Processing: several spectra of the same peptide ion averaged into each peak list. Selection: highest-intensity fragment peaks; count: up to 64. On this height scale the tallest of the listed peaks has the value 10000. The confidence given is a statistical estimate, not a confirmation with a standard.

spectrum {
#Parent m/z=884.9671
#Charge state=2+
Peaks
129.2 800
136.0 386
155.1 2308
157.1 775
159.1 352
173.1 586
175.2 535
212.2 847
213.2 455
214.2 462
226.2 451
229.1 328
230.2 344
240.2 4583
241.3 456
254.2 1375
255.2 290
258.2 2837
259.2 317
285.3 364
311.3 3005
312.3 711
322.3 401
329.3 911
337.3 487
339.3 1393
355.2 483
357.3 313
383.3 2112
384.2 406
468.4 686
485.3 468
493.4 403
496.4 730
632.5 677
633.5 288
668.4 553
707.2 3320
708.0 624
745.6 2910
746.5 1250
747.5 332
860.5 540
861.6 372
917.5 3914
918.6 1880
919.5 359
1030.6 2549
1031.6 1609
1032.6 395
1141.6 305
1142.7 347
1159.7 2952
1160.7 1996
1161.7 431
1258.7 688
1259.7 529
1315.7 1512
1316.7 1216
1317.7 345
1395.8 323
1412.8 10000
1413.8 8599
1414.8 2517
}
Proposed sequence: VGTVPGVEIGDIFYFR
Confidence: almost certain
Monoisotopic mass: 1767.9196 Da | Bond coverage: 13 of 15
Assigned peaks: a2 129.2 | y1 175.2 | a3 230.2 | b3-H2O 240.2 | b3 258.2 | y2 322.3 | a4 329.3 | b4-H2O 339.3 | b4 357.3 | y3-NH3 468.4 | y3 485.3 | b6-H2O 493.4 | y4 632.5 | y4 13C 633.5 | y12++ 707.2 | y5 745.6 | y5 13C 746.5 | y6 860.5 | y6 13C 861.6 | y7 917.5 | y7 13C 918.6 | y8 1030.6 | y8 13C 1031.6 | y9-H2O 1141.6 | y9-NH3 1142.7 | y9 1159.7 | y9 13C 1160.7 | y10 1258.7 | y10 13C 1259.7 | y11 1315.7 | y11 13C 1316.7 | y12-NH3 1395.8 | y12 1412.8 | y12 13C 1413.8

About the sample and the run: Species sampled: Zea mays. Which fragmentation method? HCD. The fragment scans are low resolution (about ±0.5 m/z).